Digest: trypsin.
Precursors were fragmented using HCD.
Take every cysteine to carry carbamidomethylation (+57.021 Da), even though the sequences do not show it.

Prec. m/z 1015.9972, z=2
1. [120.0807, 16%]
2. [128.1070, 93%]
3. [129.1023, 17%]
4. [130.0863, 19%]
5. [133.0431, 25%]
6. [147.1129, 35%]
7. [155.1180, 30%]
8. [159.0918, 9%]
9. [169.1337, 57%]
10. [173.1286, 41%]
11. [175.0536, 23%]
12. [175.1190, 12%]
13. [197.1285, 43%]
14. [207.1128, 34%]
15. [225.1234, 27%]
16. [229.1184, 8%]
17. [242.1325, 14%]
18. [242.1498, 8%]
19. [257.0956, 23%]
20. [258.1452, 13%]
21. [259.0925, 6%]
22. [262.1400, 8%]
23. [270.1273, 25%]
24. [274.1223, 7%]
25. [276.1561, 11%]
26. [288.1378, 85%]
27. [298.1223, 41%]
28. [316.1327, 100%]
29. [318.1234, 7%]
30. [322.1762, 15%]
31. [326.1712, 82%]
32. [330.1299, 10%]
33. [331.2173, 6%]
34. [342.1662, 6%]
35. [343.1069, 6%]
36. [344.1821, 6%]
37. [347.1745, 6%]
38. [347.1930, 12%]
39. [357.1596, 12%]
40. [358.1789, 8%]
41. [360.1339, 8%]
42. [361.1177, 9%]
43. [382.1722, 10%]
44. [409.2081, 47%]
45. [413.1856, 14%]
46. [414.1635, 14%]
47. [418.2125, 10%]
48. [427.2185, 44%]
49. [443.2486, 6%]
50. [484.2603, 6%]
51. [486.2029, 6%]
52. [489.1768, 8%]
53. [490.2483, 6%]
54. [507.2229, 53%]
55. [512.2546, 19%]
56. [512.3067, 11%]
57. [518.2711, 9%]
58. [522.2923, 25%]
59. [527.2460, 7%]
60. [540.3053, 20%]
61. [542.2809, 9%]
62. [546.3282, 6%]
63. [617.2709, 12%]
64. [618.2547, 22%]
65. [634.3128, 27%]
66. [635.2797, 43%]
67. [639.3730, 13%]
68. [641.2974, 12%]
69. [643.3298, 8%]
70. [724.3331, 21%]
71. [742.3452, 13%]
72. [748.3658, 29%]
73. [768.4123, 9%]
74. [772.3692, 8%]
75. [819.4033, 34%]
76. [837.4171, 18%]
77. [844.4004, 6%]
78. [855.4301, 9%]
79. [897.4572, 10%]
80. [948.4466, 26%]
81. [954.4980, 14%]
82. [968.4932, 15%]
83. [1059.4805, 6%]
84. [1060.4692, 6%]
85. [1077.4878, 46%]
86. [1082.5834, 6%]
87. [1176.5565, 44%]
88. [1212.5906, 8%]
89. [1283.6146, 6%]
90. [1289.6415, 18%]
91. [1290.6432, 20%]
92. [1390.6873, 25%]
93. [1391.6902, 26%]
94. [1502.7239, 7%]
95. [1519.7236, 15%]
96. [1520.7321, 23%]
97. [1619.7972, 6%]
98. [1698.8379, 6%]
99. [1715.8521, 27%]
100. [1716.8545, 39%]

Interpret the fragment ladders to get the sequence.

At charge 2+, a precursor m/z of 1015.9972 gives a neutral mass of 2029.980 Da.

We read the y series from the C-terminus, starting from water plus a proton (19.018):
y1 147.1129: +128.0951 = K
y2 276.1561: +129.0432 = E
y3 347.1930: +71.0369 = A
y4 507.2229: +160.0299 = C(+57.02)
y5 635.2797: +128.0568 = Q
y6 748.3658: +113.0861 = L/I
y7 819.4033: +71.0375 = A
y8 948.4466: +129.0433 = E
y9 1077.4878: +129.0412 = E
y10 1176.5565: +99.0687 = V
y11 1289.6415: +113.0850 = L/I
y12 1390.6873: +101.0458 = T
y13 1519.7236: +129.0363 = E
y15 1715.8521: +196.1285 = a gap, perhaps P + V
MH+ - last y ion: 315.14 = a gap, perhaps E + W

b-ion series, N-terminus onward, starting at 1.007 (a proton):
b2 316.1327: +315.1254 = a gap, perhaps E + W
b3 413.1856: +97.0529 = P
b4 512.2546: +99.0690 = V
b5 641.2974: +129.0428 = E
b6 742.3452: +101.0478 = T
b7 855.4301: +113.0849 = L/I
b8 954.4980: +99.0679 = V
b10 1212.5906: +258.0926 = a mass that would fit E + E
b11 1283.6146: +71.0240 = A

These steps get as far as <315.1254>PVETLVEEALQCAEK, leaving the gaps open. L stands for leucine or isoleucine, which have the same mass.

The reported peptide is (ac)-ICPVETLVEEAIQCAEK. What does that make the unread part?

(ac)-IC(cam) weighs 315.125, for the gap of 315.1254.
The peptide's calculated mass is 2029.970 Da.

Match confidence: 99%
Marked peaks: 128.1070 a1 | 129.1023 y1-H2O | 130.0863 y1-NH3 | 133.0431 imm C(cam) | 147.1129 y1 | 169.1337 internal-PV-CO | 197.1285 internal-PV | 229.1184 internal-VE | 242.1498 internal-IQ | 258.1452 y2-H2O | 259.0925 internal-EE | 276.1561 y2 | 288.1378 a2 | 298.1223 b2-H2O | 316.1327 b2 | 326.1712 internal-PVE | 330.1299 internal-EEA | 343.1069 internal-CAE-H2O | 344.1821 internal-ETL | 347.1930 y3 | 357.1596 internal-CPV | 360.1339 internal-QCA | 361.1177 internal-CAE | 413.1856 b3 | 427.2185 internal-PVET | 443.2486 internal-VETL | 484.2603 a4 | 486.2029 internal-CPVE | 489.1768 internal-QCAE | 507.2229 y4 | 512.2546 b4 | 540.3053 internal-PVETL | 617.2709 y5-H2O | 618.2547 y5-NH3 | 635.2797 y5 | 639.3730 internal-PVETLV | 641.2974 b5 | 724.3331 b6-H2O | 742.3452 b6 | 748.3658 y6 | 819.4033 y7 | 837.4171 b7-H2O | 855.4301 b7 | 948.4466 y8 | 954.4980 b8 | 1059.4805 y9-H2O | 1060.4692 y9-NH3 | 1077.4878 y9 | 1176.5565 y10 | 1212.5906 b10 | 1283.6146 b11 | 1289.6415 y11 | 1290.6432 y11 13C | 1390.6873 y12 | 1391.6902 y12 13C | 1519.7236 y13 | 1520.7321 y13 13C | 1698.8379 y15-NH3 | 1715.8521 y15 | 1716.8545 y15 13C